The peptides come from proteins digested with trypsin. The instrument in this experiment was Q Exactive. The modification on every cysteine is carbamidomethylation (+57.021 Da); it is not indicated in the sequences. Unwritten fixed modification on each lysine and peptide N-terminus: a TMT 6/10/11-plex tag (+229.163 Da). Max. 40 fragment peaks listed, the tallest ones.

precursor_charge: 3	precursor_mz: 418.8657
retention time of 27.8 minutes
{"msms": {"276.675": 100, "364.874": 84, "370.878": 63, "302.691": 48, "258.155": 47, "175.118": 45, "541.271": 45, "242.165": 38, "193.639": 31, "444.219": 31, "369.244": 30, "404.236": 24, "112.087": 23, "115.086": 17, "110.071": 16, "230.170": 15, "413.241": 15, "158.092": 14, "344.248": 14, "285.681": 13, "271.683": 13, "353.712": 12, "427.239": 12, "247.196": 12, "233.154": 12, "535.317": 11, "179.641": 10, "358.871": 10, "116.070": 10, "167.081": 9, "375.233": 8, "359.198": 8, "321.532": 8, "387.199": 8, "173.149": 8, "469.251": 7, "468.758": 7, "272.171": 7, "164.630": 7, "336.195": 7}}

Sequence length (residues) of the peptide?
Residues: 8.

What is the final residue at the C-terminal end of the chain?
Arginine, symbol R.

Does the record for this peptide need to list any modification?
Yes, specifically phosphorylation on S3 and oxidation on M7.

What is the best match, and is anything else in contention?
RPS[+79.9663]PGEM[+15.9949]R
Posterior probability: 99%
Other contenders: nothing close

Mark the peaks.
276.675 b3-H3PO4^2+, 258.155 y2-CH4SO, 175.118 y1, 541.271 y5-CH4SO, 242.165 b2^2+, 193.639 b1^2+, 444.219 y4-CH4SO, 112.087 R-NH3 immonium, 230.170 intact tag, 158.092 y1-NH3, 353.712 b5-H3PO4^2+, 387.199 y3-CH4SO

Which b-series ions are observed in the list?
b1 and b2.

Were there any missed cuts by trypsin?
None present.